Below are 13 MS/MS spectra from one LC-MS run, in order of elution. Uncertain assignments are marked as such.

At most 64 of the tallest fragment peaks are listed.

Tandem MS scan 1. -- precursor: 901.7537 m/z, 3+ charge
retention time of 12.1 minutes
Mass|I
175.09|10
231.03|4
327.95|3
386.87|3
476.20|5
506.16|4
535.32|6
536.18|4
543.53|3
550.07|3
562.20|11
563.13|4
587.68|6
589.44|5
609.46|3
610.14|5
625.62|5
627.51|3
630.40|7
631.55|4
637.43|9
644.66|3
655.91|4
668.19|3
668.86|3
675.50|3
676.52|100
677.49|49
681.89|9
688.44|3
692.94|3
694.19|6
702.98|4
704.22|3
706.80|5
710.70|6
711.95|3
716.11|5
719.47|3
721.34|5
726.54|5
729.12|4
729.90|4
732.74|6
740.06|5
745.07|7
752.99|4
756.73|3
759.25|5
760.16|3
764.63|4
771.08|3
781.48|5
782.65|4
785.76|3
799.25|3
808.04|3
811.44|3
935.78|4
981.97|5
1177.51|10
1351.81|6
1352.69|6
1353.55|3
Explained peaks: none made
Likeliest peptide: no peptide assigned
Observed mass: 2702.239 Da

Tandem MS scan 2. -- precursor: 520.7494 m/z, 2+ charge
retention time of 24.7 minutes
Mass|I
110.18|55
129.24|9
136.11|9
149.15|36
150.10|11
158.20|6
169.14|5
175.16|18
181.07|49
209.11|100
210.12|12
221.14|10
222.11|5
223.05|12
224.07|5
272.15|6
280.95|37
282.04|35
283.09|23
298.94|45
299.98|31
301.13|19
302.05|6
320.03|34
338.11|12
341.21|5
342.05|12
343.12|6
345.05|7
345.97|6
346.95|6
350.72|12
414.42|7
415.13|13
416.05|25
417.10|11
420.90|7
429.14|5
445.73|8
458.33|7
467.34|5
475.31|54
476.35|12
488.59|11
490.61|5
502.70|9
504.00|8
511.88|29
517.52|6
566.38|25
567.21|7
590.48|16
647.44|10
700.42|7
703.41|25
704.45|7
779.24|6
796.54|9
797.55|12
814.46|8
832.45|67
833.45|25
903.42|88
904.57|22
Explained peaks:
y1	175.16
y3	475.31
y5	703.41
y6	832.45
y7	903.42
b2	209.11
b3	338.11
b5	566.38
y1-NH3	158.20
y2-NH3	272.15
y3-NH3	458.33
y6-H2O	814.46
a2	181.07
precursor-H2O^2	511.88
y3 isotope	476.35
b5 isotope	567.21
y5 isotope	704.45
y6 isotope	833.45
y7 isotope	904.57
Likeliest peptide: HAEIDWNR
Confidence in the match: very high
Other contenders: nothing close
Modifications: none; Monoisotopic mass: 1039.4835 Da; Observed mass: 1039.484 Da

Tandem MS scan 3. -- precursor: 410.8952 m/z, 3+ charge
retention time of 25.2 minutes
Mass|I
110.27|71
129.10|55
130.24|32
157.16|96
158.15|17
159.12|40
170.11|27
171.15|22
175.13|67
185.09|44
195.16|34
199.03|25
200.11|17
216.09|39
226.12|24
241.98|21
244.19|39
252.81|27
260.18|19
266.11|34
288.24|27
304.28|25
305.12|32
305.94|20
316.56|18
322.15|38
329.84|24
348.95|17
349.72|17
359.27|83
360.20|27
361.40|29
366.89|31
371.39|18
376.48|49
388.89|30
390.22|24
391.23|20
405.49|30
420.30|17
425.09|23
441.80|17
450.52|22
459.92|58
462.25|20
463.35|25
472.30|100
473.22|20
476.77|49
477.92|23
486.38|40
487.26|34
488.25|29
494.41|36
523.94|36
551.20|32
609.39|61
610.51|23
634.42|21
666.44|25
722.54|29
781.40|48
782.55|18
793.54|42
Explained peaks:
y1	175.13
y2	288.24
y3	359.27
y4	472.30
y5	609.39
y5^2	305.12
y6	722.54
y7	793.54
y9^2	494.41
b2	244.19
y1-H2O	157.16
b2-H2O	226.12
b7-H2O^2	371.39
b9-H2O^2	463.35
a2	216.09
imm(H)	110.27
y3 isotope	360.20
y4 isotope	473.22
y5 isotope	610.51
Likeliest peptide: NEGHALHLALR
Confidence in the match: very high
Other contenders: nothing close
Modifications: none; Monoisotopic mass: 1229.6629 Da; Observed mass: 1229.664 Da

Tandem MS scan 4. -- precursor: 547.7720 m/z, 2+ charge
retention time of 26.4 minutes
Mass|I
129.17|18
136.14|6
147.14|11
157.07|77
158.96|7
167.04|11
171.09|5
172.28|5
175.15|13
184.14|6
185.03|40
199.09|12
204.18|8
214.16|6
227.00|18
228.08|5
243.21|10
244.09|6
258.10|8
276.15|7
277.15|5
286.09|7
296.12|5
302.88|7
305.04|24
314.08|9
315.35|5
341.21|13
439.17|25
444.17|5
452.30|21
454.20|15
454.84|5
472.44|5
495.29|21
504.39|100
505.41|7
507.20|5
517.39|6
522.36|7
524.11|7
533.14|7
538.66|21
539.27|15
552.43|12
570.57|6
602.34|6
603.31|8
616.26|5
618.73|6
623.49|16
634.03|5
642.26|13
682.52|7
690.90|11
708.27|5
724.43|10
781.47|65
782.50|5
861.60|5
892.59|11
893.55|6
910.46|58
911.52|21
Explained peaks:
y1	147.14
y2	276.15
y3	439.17
y4	552.43
y5	623.49
y6	724.43
y7	781.47
y8	910.46
y9^2	504.39
b2	185.03
b3	314.08
y1-H2O	129.17
y2-H2O	258.10
b2-H2O	167.04
b3-H2O	296.12
b5-H2O	454.20
a2	157.07
a3	286.09
precursor-H2O^2	538.66
imm(Y)	136.14
y7 isotope	782.50
y8 isotope	911.52
Likeliest peptide: SPEGTALYEK
Confidence in the match: very high
Other contenders: nothing close
Modifications: none; Monoisotopic mass: 1093.5292 Da; Observed mass: 1093.529 Da

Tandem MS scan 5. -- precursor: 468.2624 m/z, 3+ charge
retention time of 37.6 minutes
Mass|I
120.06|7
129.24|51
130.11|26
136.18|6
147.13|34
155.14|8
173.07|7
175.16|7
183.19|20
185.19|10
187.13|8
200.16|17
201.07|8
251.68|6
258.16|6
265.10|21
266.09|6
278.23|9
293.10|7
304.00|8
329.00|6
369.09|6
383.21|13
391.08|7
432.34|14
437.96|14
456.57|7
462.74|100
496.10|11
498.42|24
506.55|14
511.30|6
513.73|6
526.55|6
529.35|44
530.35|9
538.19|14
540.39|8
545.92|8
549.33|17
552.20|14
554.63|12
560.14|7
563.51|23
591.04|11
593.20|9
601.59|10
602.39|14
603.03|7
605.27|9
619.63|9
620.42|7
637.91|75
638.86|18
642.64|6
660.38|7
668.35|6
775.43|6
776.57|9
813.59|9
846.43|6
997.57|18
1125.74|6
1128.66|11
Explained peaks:
y1	147.13
y2	278.23
y3	391.08
y7	846.43
y9^2	538.19
y10^2	602.39
y11^2	637.91
b2	200.16
b10	1125.74
b10^2	563.51
y1-H2O	129.24
b2-NH3	183.19
b5-NH3	540.39
Likeliest peptide: KAEEVLRDALMK
Confidence in the match: very high
Other contenders: nothing close
Modifications: none; Monoisotopic mass: 1401.7650 Da; Observed mass: 1401.765 Da

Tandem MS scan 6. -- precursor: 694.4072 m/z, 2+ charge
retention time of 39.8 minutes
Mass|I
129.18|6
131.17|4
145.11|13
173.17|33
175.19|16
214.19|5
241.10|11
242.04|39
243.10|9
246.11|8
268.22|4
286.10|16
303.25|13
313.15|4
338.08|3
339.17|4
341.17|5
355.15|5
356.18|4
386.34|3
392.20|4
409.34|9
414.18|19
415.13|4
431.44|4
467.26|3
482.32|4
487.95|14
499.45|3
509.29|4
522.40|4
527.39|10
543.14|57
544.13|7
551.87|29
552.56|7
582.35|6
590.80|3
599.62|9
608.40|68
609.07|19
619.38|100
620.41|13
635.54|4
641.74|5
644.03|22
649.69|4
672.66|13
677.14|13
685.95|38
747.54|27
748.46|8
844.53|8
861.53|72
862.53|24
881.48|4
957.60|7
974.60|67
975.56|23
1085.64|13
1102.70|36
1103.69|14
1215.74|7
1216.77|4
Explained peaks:
y1	175.19
y2	246.11
y3	409.34
y4	522.40
y5	619.38
y6	747.54
y7	861.53
y7^2	431.44
y8	974.60
y8^2	487.95
y9	1102.70
y9^2	551.87
y10	1215.74
y10^2	608.40
y11^2	644.03
b2	173.17
b3	286.10
b4	414.18
b5	527.39
y3-NH3	392.20
y7-NH3	844.53
y8-NH3	957.60
y9-NH3	1085.64
b3-H2O	268.22
b5-H2O	509.29
a2	145.11
a4	386.34
a5	499.45
b4 isotope	415.13
y5 isotope	620.41
y6 isotope	748.46
y7 isotope	862.53
y8 isotope	975.56
y9 isotope	1103.69
y10 isotope	1216.77
Likeliest peptide: TALQLNKPIYAR
Confidence in the match: very high
Other contenders: nothing close
Modifications: none; Monoisotopic mass: 1386.7983 Da; Taxon: Methylorubrum extorquens; Observed mass: 1386.800 Da

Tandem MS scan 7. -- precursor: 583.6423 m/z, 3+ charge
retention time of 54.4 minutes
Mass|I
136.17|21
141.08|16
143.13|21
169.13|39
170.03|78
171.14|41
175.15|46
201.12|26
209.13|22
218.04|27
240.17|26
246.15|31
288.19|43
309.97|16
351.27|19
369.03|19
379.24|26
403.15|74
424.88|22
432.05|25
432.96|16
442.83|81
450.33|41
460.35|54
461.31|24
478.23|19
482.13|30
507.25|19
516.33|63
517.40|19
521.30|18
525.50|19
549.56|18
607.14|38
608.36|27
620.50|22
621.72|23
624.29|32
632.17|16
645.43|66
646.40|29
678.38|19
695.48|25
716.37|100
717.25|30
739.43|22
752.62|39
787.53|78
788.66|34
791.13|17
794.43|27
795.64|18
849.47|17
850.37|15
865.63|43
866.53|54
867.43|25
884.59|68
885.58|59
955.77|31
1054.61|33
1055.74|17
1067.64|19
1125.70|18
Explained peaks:
y1	175.15
y3	403.15
y4	516.33
y5	645.43
y6	716.37
y7	787.53
y8	884.59
y8^2	442.83
y9	955.77
y9^2	478.23
y10	1054.61
y11	1125.70
y12^2	632.17
y15^2	752.62
b2	246.15
b6	624.29
b7	695.48
b8	794.43
b9	865.63
b10^2	482.13
b7-NH3	678.38
a2	218.04
y5 isotope	646.40
y6 isotope	717.25
y7 isotope	788.66
y10 isotope	1055.74
Likeliest peptide: NMGLAHAVAPAAEIVER
Confidence in the match: very high
Other contenders: nothing close
Modifications: none; Monoisotopic mass: 1747.9039 Da; Taxon: Methylorubrum extorquens; Observed mass: 1747.905 Da

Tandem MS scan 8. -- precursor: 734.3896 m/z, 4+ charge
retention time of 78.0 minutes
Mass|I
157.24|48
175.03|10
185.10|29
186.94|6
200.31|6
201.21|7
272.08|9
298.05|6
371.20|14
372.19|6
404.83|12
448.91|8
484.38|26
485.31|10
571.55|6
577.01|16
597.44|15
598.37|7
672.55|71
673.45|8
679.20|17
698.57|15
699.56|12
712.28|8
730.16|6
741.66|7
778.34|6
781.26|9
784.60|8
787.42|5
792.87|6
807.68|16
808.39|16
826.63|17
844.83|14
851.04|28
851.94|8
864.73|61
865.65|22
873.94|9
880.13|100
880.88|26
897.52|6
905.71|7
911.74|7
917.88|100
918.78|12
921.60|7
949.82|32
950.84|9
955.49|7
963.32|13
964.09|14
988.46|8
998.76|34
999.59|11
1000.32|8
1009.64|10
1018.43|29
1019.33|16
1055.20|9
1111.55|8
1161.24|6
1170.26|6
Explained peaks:
y1	175.03
y7	787.42
y12^2	672.55
y16^2	864.73
y16^3	577.01
y18^2	949.82
y19^2	1018.43
y20^3	712.28
y21^2	1111.55
y24^3	851.04
y25^3	880.13
y26^3	917.88
y27^3	955.49
b2	185.10
b3	298.05
y2-H2O	272.08
y3-H2O	371.20
y4-H2O	484.38
a2 or y1-H2O	157.24
y19^3 or b14-H2O^2	679.20
y4-H2O isotope	485.31
Likeliest peptide: ALLSEAESVHGLPATDPVRFGVEGIVDR
Confidence in the match: very high
Other contenders: nothing close
Modifications: none; Monoisotopic mass: 2933.5247 Da; Observed mass: 2933.529 Da

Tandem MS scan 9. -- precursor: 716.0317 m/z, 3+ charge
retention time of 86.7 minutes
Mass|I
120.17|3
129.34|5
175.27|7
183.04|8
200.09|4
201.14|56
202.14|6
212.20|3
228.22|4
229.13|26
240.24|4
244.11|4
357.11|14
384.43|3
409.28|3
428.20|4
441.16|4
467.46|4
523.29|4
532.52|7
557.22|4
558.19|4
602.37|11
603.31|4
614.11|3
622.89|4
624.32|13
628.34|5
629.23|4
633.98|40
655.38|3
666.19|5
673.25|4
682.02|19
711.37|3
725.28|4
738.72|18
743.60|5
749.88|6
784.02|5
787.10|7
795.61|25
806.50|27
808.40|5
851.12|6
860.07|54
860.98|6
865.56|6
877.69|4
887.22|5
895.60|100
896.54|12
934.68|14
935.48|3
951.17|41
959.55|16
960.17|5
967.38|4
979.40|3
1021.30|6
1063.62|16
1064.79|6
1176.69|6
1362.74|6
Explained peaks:
y1	175.27
y5	602.37
y7	806.50
y8	934.68
y9	1063.62
y9^2	532.52
y10	1176.69
y11^2	624.32
y12	1362.74
y12^2	682.02
y13^2	738.72
y14^2	795.61
y15^2	860.07
y16^2	895.60
y17^2	959.55
b2	229.13
b3	357.11
b4	428.20
b5	557.22
b15^2	808.40
b16^2	865.56
a2	201.14
imm(F)	120.17
y5 isotope	603.31
y9 isotope	1064.79
Likeliest peptide: DLQAENLDALEKGFANLER
Confidence in the match: very high
Other contenders: nothing close
Modifications: none; Monoisotopic mass: 2145.0702 Da; Taxon: Methylorubrum extorquens; Observed mass: 2145.073 Da

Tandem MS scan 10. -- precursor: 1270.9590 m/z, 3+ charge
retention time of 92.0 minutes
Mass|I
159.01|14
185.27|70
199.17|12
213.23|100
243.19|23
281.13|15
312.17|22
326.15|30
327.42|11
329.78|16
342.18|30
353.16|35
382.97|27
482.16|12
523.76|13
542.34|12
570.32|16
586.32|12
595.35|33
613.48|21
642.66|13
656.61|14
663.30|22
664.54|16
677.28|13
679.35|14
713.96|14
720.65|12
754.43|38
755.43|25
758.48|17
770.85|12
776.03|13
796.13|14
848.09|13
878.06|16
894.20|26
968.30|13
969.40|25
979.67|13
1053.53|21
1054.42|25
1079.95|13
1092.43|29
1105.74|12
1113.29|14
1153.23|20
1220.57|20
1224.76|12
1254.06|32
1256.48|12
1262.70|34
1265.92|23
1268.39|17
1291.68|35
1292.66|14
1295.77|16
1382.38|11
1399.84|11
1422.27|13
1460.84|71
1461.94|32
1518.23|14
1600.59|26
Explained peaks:
y7	754.43
y10	1053.53
y16^2	848.09
y21^2	1092.43
y25^2	1256.48
y26^2	1291.68
y30^2	1460.84
y31^2	1518.23
b2	213.23
b3	326.15
b5	542.34
b6	613.48
b6-H2O	595.35
b7-H2O	758.48
a2	185.27
Likeliest peptide: IVIESAYDPAGIALGASIAC(cam)SGPC(cam)LTAVAVEPHGAGC(cam)R
Confidence in the match: high
Other contenders: nothing close
Modifications: carbamidomethylation on C20, carbamidomethylation on C24 and carbamidomethylation on C37; Monoisotopic mass: 3809.8539 Da; Taxon: Methylorubrum extorquens; Observed mass: 3809.855 Da

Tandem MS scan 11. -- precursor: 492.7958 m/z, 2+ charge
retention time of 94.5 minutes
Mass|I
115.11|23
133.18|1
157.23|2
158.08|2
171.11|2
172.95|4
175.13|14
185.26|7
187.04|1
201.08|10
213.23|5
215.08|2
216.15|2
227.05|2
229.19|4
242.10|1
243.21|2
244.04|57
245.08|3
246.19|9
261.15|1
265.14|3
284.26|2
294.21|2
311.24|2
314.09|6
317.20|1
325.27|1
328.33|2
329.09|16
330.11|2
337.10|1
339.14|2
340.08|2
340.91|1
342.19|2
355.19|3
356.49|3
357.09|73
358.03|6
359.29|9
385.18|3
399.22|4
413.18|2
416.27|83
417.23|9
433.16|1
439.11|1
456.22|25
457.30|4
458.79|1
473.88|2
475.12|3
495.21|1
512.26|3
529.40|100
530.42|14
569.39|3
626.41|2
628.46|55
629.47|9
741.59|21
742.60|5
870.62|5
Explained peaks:
y1	175.13
y2	246.19
y3	317.20
y4	416.27
y5	529.40
y5^2	265.14
y6	628.46
b4	357.09
b5	456.22
b6	569.39
y1-NH3	158.08
y2-NH3	229.19
y4-NH3	399.22
y5-NH3	512.26
a4	329.09
b4 isotope	358.03
y4 isotope	417.23
b5 isotope	457.30
y5 isotope	530.42
y6 isotope	629.47
Likeliest peptide: DAVAVIVAAR
Confidence in the match: low
Other contenders: DAVVAIVAAR (very low)
Observed mass: 983.577 Da

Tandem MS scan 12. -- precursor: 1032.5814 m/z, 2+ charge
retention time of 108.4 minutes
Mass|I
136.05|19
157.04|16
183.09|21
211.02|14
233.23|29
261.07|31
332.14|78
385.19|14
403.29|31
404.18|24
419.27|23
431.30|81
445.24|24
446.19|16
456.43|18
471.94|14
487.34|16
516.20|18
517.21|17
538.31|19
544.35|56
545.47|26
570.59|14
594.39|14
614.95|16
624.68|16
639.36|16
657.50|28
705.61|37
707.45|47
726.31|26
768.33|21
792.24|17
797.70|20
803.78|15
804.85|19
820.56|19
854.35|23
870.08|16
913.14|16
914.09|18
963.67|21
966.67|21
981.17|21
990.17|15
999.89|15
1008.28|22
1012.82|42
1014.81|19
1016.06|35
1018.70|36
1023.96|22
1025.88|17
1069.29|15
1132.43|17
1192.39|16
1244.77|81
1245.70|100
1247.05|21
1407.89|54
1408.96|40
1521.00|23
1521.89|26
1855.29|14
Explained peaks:
y4	487.34
y8	963.67
y11	1244.77
y12	1407.89
y13	1521.00
b4	445.24
b5	544.35
b6	657.50
b7	820.56
b6-H2O	639.36
a2	183.09
precursor-H2O^2	1023.96
imm(Y)	136.05
b5 isotope	545.47
y12 isotope	1408.96
y13 isotope	1521.89
Likeliest peptide: LPYAVIYPIAFISEQIAR
Confidence in the match: high
Other contenders: nothing close
Modifications: none; Monoisotopic mass: 2063.1455 Da; Observed mass: 2063.148 Da

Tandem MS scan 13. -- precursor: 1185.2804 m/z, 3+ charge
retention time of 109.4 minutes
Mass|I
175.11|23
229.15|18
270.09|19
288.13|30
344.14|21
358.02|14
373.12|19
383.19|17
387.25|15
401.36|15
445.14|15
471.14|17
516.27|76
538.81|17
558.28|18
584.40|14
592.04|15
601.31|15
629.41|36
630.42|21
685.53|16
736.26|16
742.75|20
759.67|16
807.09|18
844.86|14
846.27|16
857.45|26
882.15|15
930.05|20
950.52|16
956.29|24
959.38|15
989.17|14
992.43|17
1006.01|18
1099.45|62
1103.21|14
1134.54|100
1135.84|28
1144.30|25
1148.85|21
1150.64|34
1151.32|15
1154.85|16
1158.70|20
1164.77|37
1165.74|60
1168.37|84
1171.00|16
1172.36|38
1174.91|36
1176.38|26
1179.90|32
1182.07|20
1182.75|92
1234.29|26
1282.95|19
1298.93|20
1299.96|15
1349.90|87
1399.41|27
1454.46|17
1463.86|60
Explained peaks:
y1	175.11
y3	387.25
y10	1182.75
y10^2	592.04
y18^2	956.29
y19^2	1006.01
y22^2	1134.54
y24^2	1234.29
y25^2	1298.93
b3	288.13
b4	401.36
b5	516.27
b6	629.41
b8	857.45
y28-H2O^2	1454.46
b3-H2O	270.09
b4-H2O	383.19
a6	601.31
Likeliest peptide: ATDLDIEVTETVAADVLDAGATTVPAHVIYDIVR
Confidence in the match: high
Other contenders: nothing close
Modifications: none; Monoisotopic mass: 3552.8199 Da; Observed mass: 3552.819 Da

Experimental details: This one is from Methylorubrum extorquens PA1. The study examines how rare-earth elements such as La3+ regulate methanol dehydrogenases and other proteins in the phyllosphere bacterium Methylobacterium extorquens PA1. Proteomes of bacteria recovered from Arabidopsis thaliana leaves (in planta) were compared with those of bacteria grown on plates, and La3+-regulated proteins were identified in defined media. Recorded for this sample: strain: PA1; material: bacterial cells. enzyme=trypsin. Instrument: Orbitrap Fusion, HCD. MS2 resolution: low (0.5 m/z tolerance).